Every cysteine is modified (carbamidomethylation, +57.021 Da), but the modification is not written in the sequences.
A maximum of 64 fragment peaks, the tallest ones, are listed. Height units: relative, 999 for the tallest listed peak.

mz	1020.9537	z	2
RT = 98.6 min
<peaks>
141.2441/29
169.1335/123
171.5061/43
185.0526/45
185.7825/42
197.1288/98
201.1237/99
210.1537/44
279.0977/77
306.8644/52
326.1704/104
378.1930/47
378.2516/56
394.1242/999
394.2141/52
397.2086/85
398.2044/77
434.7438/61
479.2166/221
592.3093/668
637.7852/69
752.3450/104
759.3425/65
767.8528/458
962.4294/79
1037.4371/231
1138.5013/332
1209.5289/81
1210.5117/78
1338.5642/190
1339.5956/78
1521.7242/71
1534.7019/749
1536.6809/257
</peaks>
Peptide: YDDIPVEATGNNCPPHIE
Reliability: 99%
Close rivals: none found
Mods: only the fixed ones
Calculated mass: 2039.8895 Da
Error: +1.7 ppm
Intensity explained: 77%
Protein's organism: Homo sapiens
Precursor neutral mass: 2039.893 Da
Stretches of unproven order: Y1-D2, P5-V6, G10-N12, H16-E18
Matched peaks: {"169.1335": "int(PV-28)", "197.1288": "int(PV)", "279.0977": "b2", "326.1704": "int(DIP)", "394.1242": "b3", "397.2086": "int(PVEA)", "398.2044": "y3", "592.3093": "y5", "752.3450": "y6", "759.3425": "y14-17^2", "767.8528": "y14^2", "962.4294": "y8-18", "1037.4371": "y9", "1138.5013": "y10", "1209.5289": "y11", "1338.5642": "y12", "1534.7019": "y14"}

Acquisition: The sample was prepared from Homo sapiens. Experimental condition: material: peripheral blood mononuclear cell nuclear extract; treatment: none (nuclear proteome); extract: nuclear extract, FASP digest; method: label-free, SAX fractionation; fraction: SAX pH 4. The technique used to fragment the peptides was HCD.